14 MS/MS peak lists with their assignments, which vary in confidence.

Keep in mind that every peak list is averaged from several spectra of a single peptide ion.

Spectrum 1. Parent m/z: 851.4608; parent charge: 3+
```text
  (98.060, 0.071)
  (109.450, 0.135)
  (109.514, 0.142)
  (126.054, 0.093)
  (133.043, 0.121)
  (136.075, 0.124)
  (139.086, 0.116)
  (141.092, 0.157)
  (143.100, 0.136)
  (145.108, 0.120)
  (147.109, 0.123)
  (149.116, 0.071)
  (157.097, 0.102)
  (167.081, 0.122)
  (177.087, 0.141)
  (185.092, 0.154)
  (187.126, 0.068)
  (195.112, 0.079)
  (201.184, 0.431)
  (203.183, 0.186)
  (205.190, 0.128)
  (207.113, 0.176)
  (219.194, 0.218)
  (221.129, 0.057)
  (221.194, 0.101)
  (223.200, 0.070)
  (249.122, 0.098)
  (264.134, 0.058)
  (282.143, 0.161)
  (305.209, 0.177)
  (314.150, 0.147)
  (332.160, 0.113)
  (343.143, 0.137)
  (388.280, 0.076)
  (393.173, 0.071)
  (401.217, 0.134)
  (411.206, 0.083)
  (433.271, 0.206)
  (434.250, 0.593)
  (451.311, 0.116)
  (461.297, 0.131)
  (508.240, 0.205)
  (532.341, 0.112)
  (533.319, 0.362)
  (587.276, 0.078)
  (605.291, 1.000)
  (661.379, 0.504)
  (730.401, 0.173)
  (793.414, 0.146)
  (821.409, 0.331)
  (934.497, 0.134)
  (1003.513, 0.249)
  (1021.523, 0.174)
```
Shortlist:
* [+304.2054]-Q[+0.9840]VQC[+57.0215]ISFIAYK[+304.2054]PPSFTG [fairly high, 95%]
Assignments: y6 = 605.291, b1 = 434.250, b3 = 661.379, b2 = 533.319, b4 = 821.409, b6-H2O = 1003.513, y5 = 508.240, whole tag = 305.209, b6 = 1021.523, internal-PPS = 282.143, internal-PS = 185.092, internal-PSF-H2O = 314.150, a4 = 793.414, y2 = 177.087, b5 = 934.497, Y immonium = 136.075, internal-PS-H2O = 167.081, C(cam) immonium = 133.043, internal-PSF = 332.160, internal-PS-CO = 157.097, internal-FT = 249.122, internal-PP = 195.112, y6-H2O = 587.276, y4-H2O = 393.173, internal-PPS-H2O = 264.134, internal-FT-CO = 221.129

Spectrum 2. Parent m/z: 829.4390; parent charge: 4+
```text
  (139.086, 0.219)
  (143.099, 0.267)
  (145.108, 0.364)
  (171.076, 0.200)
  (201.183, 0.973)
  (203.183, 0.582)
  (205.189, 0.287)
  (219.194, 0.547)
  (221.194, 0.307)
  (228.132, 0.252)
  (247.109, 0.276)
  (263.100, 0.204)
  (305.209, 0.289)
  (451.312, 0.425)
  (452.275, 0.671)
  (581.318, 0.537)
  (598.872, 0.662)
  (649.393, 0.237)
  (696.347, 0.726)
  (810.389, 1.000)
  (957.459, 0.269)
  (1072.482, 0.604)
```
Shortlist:
* [+304.2054]-FEDNFDATSNLNVM[+15.9949]VTPTDK[+304.2054]K[+304.2054] [fairly high, 90%]
Assignments: b4 = 810.389, b3 = 696.347, b1 = 452.275, y5++ = 598.872, b6 = 1072.482, b2 = 581.318, y1 = 451.312, whole tag = 305.209, internal-VM[+15.9949] = 247.109, b5 = 957.459, internal-NL = 228.132, y6++ = 649.393, internal-FD = 263.100

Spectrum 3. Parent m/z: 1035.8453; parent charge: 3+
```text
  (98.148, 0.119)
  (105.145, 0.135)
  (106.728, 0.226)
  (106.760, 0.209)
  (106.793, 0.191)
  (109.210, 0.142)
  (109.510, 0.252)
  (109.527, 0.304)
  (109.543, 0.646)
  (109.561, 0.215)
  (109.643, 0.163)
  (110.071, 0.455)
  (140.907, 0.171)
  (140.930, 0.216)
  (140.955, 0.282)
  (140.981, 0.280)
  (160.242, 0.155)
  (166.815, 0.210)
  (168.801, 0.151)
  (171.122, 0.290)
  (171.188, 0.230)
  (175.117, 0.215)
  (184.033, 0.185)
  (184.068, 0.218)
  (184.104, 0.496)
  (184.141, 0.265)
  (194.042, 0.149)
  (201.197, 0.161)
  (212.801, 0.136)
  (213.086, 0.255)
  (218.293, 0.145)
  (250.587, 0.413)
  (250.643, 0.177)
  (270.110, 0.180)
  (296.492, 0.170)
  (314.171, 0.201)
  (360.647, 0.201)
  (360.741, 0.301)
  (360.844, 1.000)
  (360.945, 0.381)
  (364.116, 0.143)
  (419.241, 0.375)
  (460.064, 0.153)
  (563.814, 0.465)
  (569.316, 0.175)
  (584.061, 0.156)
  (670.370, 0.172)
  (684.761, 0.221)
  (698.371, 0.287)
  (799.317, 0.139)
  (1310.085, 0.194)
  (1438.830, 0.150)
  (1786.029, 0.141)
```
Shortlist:
* [+304.2054]-TYELGGPDVFTTHELAEIMYDMIR [low, 60%]
Assignments: H immonium = 110.071, y3 = 419.241, b3 = 698.371, y1 = 175.117, b2 = 569.316, a3 = 670.370

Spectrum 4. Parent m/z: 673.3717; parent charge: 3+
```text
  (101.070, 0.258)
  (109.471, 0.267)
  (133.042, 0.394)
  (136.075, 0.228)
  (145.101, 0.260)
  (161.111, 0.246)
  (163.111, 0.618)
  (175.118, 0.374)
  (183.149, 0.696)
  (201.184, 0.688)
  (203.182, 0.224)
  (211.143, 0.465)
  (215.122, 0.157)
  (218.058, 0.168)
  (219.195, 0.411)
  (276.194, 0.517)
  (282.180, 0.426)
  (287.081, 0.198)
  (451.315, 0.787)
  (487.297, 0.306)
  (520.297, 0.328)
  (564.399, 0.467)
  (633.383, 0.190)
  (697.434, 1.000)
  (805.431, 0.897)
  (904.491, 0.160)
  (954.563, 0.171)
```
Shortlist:
* [+304.2054]-TGGLGDVC[+57.0215]GSLPIALAGR [fairly high, 90%]
Assignments: y7 = 697.434, b6 = 805.431, internal-PIA = 282.180, C(cam) immonium = 133.042, y1 = 175.118, b3 = 520.297, y5 = 487.297, b4 = 633.383, y10 = 954.563, b7 = 904.491

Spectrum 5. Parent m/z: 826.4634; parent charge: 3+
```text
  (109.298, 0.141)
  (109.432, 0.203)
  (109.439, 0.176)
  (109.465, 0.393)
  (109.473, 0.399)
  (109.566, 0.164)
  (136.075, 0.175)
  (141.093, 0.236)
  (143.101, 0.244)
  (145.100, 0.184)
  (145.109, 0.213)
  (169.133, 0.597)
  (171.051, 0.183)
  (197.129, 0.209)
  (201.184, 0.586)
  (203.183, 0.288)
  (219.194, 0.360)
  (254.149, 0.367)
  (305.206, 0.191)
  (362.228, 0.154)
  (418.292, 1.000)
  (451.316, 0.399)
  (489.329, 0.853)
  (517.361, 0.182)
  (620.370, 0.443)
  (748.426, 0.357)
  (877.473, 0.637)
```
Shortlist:
* [+304.2054]-LAMQEFM[+15.9949]ILPVGAASFK[+304.2054] [fairly high, 90%]
Assignments: b1 = 418.292, b2 = 489.329, b5 = 877.473, b3 = 620.370, y1 = 451.316, internal-PVG = 254.149, b4 = 748.426, whole tag = 305.206

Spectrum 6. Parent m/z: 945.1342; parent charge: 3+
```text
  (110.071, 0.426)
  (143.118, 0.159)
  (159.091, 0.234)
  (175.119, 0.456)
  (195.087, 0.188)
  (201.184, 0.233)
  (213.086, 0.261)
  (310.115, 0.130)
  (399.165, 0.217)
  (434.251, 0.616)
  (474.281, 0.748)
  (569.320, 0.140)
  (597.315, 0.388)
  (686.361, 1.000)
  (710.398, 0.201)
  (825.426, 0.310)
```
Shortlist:
* [+304.2054]-EYLDC[+57.0215]ASGIAVNALGHGDPDWLR [fairly high, 90%]
Assignments: y5 = 686.361, y3 = 474.281, b1 = 434.251, y1 = 175.119, H immonium = 110.071, b2 = 597.315, b4 = 825.426, internal-DP = 213.086, W immonium = 159.091, internal-PDW = 399.165, b3 = 710.398, internal-GH = 195.087, a2 = 569.320, internal-HGD = 310.115

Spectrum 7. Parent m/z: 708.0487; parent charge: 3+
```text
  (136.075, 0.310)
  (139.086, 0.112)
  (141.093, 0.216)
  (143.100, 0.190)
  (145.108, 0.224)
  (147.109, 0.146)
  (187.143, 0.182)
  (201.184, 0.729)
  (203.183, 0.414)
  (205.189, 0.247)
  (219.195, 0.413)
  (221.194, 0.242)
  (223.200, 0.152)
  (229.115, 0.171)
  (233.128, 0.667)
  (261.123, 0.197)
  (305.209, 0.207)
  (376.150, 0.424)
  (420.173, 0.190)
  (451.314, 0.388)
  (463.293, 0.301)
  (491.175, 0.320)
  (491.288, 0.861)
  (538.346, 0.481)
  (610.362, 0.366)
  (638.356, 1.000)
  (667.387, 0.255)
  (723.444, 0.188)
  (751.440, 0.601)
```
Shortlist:
* [+304.2054]-WFLPYDDTLESK[+304.2054] [high, 99%]
Assignments: b2 = 638.356, b1 = 491.288, internal-PY-CO = 233.128, b3 = 751.440, y2 = 538.346, internal-PYD = 376.150, y1 = 451.314, a2 = 610.362, internal-PYDD = 491.175, Y immonium = 136.075, a1 = 463.293, y3 = 667.387, whole tag = 305.209, internal-PY = 261.123, a3 = 723.444

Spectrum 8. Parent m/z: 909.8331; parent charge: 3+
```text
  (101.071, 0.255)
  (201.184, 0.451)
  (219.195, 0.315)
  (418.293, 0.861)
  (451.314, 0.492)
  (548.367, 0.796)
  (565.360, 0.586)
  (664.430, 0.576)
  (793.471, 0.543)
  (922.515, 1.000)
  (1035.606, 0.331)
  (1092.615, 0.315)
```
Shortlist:
* [+304.2054]-IFVEELGAQESALLNC[+57.0215]TPK[+304.2054] [high, 99%]
Assignments: b5 = 922.515, b1 = 418.293, y2 = 548.367, b2 = 565.360, b3 = 664.430, b4 = 793.471, y1 = 451.314, b7 = 1092.615, Q immonium = 101.071

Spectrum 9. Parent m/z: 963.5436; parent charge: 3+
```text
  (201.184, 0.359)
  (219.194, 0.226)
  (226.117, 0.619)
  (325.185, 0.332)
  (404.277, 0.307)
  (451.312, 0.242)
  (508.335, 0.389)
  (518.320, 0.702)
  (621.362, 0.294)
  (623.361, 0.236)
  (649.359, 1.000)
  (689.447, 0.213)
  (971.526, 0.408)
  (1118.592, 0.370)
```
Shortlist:
* [+304.2054]-VNMPPGAFIAENPQVVALLDGK[+304.2054] [fairly high, 90%]
Assignments: b3 = 649.359, b2 = 518.320, internal-PQ = 226.117, b7 = 971.526, y2 = 508.335, b8 = 1118.592, internal-PQV = 325.185, b1 = 404.277, a3 = 621.362, y1 = 451.312, y3 = 623.361

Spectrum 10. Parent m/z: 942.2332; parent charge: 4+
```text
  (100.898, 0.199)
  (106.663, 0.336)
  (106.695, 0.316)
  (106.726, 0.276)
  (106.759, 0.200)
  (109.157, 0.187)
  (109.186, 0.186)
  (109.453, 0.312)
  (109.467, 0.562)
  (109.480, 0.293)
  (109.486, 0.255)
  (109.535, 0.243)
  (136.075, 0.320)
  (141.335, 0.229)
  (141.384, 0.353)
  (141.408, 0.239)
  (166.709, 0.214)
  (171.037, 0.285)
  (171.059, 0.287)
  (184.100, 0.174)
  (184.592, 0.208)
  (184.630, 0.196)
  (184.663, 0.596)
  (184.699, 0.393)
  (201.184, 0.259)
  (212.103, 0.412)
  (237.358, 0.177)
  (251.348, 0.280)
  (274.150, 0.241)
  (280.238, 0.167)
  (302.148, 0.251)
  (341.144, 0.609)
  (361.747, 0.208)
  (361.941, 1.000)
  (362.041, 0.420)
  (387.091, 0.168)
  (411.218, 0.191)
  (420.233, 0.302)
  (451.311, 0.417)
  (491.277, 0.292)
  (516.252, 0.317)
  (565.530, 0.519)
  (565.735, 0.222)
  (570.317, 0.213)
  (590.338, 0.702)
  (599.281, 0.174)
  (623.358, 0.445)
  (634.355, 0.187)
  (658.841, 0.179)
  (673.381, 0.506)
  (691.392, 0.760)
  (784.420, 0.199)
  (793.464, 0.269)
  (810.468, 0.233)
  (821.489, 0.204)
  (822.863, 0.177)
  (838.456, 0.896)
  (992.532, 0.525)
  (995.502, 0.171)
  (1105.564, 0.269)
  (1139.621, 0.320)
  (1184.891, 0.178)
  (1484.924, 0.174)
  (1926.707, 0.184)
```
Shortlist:
* [+304.2054]-DAVTFPGFVDTVYLDAPNELQFDNGLGDK[+304.2054] [fairly high, 90%]
Assignments: b5 = 838.456, b4 = 691.392, b3 = 590.338, internal-PNE = 341.144, b7 = 992.532, b4-H2O = 673.381, y3 = 623.358, y1 = 451.311, b8 = 1139.621, Y immonium = 136.075, b1 = 420.233, b2 = 491.277, y5 = 793.464, internal-FPG = 302.148, a5 = 810.468

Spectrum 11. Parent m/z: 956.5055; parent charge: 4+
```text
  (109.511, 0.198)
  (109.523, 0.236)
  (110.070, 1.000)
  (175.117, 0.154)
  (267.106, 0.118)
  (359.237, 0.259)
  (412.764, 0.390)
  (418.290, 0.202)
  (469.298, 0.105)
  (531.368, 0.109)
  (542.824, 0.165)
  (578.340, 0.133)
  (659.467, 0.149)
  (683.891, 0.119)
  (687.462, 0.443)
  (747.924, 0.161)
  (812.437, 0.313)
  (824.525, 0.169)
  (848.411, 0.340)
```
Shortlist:
* [+304.2054]-ILGVHIM[+15.9949]APNAGELIHEAVLAINYDASSEDIAR [low, 45%]
* [+304.2054]-ILGVHIMSPNAGELIHEAVLAINYDASSEDIAR [low, 45%]
The evidence is split between these peptides.
Assignments, assuming the first: H immonium = 110.070, b4 = 687.462, b5++ = 412.764, y8 = 848.411, b13++ = 812.437, y3 = 359.237, b1 = 418.290, b5 = 824.525, b7++ = 542.824, b12++ = 747.924, y1 = 175.117, a4 = 659.467, b8++ = 578.340, b10++ = 683.891, internal-HE = 267.106, b2 = 531.368, b6++ = 469.298

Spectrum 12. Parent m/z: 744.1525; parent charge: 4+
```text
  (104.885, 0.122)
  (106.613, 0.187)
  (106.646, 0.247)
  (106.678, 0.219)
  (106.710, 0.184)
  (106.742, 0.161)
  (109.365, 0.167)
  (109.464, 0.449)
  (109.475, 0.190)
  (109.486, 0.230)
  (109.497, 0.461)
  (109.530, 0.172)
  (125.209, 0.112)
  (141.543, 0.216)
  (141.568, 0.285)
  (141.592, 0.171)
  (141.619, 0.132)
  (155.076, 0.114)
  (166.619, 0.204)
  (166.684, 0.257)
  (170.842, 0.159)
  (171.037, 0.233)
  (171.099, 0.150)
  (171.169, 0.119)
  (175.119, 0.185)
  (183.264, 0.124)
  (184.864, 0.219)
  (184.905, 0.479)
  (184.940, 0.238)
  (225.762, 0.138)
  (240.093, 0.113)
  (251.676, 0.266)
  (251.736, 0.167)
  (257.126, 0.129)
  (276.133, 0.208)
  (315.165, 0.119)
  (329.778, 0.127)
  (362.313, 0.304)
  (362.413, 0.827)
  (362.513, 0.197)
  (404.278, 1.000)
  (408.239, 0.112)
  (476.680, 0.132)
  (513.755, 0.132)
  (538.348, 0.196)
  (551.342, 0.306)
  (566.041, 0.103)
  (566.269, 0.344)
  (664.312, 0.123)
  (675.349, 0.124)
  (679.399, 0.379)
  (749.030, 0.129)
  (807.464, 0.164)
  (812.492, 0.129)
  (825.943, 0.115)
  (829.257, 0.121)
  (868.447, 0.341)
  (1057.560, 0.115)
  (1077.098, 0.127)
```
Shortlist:
* [+304.2054]-VFQQALQGAIGTLNSC[+57.0215]LSNELHLR [fairly high, 90%]
Assignments: b1 = 404.278, b3 = 679.399, y7 = 868.447, b2 = 551.342, y4 = 538.348, y1 = 175.119, b4 = 807.464, internal-QGA = 257.126, internal-LNS = 315.165, y3-NH3 = 408.239

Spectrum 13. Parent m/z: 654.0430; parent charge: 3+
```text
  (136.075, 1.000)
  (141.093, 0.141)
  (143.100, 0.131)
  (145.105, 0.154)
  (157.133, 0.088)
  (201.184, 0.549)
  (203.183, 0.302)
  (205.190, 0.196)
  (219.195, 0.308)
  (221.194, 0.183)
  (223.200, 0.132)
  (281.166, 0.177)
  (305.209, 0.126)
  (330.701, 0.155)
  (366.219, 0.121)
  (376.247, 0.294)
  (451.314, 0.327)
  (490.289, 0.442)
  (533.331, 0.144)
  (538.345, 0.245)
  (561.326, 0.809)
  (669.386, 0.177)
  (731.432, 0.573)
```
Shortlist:
* [+304.2054]-ANAVALGNYLMSK[+304.2054] [high, 99%]
Assignments: Y immonium = 136.075, b3 = 561.326, b5 = 731.432, b2 = 490.289, y1 = 451.314, b1 = 376.247, y2 = 538.345, y3 = 669.386, a3 = 533.331, whole tag = 305.209

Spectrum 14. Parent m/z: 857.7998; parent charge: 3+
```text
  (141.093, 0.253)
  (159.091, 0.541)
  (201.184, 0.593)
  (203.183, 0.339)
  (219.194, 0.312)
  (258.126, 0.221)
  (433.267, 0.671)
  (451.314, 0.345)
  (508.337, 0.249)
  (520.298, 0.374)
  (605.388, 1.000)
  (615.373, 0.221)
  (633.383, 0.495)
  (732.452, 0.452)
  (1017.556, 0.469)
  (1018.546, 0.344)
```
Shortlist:
* [+304.2054]-QSLVNGGGIIETC[+57.0215]FWPGK[+304.2054] [fairly high, 90%]
Assignments: y3 = 605.388, b1 = 433.267, W immonium = 159.091, b3 = 633.383, b8 = 1017.556, b4 = 732.452, b2 = 520.298, y1 = 451.314, b8 13C = 1018.546, y2 = 508.337, b3-H2O = 615.373

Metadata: Organism: Arabidopsis thaliana. Peptides were fragmented with HCD.